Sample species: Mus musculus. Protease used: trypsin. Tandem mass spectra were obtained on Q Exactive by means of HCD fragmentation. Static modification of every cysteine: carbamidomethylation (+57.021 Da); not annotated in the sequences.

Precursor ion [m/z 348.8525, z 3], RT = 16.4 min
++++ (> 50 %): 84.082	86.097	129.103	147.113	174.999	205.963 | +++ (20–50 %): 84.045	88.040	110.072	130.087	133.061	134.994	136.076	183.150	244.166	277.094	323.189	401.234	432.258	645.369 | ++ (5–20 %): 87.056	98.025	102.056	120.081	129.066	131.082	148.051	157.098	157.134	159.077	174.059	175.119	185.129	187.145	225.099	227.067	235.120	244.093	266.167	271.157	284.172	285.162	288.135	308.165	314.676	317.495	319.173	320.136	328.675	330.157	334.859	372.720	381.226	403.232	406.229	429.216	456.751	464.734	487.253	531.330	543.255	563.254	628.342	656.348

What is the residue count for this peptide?
Residues: 9.

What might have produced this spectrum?
DQGVNVREK [0.99]

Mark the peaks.
84.045 -> imm. E-H2O | 84.082 -> imm. K-NH3 | 87.056 -> imm. N | 88.040 -> a1 | 102.056 -> imm. E | 129.103 -> y1-H2O | 130.087 -> y1-NH3 | 147.113 -> y1 | 227.067 -> b2-NH3 | 244.093 -> b2 | 266.167 -> y4^2 | 314.676 -> y5-NH3^2 | 323.189 -> y5^2 | 372.720 -> y6^2 | 401.234 -> y7^2 | 432.258 -> y3 | 456.751 -> y8-NH3^2 | 531.330 -> y4 | 628.342 -> y5-NH3 | 645.369 -> y5

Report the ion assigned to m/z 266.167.
m/z 266.167 = y4^2; the last 4 residues (VREK), charge 2+.